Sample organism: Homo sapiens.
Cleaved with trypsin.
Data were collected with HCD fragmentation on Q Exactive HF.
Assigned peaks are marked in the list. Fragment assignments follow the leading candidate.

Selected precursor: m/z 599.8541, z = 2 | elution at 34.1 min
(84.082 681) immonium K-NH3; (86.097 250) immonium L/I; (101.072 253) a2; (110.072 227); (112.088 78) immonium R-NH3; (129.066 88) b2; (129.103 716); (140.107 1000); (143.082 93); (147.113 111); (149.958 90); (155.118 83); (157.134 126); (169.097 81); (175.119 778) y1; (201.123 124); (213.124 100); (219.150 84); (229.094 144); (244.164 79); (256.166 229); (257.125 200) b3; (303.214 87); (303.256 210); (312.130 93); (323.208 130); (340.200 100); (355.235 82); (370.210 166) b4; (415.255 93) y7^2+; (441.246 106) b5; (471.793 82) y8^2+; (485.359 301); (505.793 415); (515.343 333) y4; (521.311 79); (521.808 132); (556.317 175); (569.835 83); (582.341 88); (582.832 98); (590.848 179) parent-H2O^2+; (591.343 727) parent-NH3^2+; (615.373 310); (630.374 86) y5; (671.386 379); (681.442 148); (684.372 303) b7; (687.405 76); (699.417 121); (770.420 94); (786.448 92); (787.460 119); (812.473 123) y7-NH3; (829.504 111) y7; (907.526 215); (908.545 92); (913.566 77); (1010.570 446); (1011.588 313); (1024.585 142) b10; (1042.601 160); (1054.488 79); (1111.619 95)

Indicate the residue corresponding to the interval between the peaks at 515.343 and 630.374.
It works out to 115.031, which fits aspartate (D) (residue mass 115.027).

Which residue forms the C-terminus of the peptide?
That is arginine (R).

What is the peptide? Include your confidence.
1. GAQLAKDIARR, probability 99%

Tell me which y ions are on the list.
y1, y4, y5, y7 and y8.